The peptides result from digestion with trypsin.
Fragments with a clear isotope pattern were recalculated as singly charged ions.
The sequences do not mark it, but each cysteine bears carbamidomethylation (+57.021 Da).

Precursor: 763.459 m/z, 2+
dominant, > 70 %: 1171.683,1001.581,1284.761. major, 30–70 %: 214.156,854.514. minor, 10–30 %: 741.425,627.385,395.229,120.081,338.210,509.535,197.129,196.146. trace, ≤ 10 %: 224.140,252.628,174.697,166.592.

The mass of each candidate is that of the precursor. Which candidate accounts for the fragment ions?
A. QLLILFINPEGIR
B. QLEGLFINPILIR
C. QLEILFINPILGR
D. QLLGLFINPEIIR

D. Tally of matched b and y ions: 2 for A, 1 for B, 1 for C and 6 for D.

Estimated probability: 0.99
Fragment annotation: 1171.683 (y10), 1001.581 (y8), 1284.761 (y11), 214.156 (a2), 854.514 (y7), 741.425 (y6), 627.385 (y5), 395.229 (b4-NH3), 120.081 (imm(F)), 338.210 (b3-NH3), 224.140 (b2-H2O)